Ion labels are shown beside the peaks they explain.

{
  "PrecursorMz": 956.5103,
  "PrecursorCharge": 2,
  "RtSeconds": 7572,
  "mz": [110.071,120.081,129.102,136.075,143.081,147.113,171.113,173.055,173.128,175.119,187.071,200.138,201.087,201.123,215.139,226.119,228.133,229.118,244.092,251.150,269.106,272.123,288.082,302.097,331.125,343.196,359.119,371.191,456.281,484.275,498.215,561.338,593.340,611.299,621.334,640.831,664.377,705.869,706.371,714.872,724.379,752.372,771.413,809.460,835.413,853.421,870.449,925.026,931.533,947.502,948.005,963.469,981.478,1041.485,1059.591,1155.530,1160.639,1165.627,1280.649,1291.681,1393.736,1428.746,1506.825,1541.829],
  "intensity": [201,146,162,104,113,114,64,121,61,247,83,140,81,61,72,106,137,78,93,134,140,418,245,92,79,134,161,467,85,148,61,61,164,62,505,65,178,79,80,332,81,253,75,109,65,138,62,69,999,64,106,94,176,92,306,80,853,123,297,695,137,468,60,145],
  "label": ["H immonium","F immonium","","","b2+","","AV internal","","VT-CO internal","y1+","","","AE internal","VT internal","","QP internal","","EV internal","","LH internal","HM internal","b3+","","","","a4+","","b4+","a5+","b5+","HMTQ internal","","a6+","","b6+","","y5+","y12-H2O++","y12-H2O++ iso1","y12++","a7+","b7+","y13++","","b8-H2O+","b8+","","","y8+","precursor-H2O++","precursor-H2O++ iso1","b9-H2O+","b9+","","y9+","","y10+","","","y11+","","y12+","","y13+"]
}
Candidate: AAEVLHMTQPAVTFQIR
P(correct): 0.99
Formula: C85H138N24O24S
Calculated monoisotopic mass: 1911.0037 Da
Precursor error: +1.3 ppm
Share of listed intensity explained: 75%
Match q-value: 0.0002
Neutral mass: 1911.006 Da
Order not fixed by the main ion series: P10-V12, T13-I16

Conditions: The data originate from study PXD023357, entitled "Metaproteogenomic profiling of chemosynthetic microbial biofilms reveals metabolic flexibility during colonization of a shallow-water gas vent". Recorded for this sample: organism: microbial mat metagenome (Epsilon- and Gammaproteobacteria); material: filamentous microbial biofilm; setting: shallow-water marine gas vent, about 3 m depth; extract: total protein, Laemmli buffer and urea, in-gel trypsin digest; method: label-free nanoLC-MS/MS, C18, Q Exactive HF, data-dependent acquisition. Proteins were proteolysed with trypsin.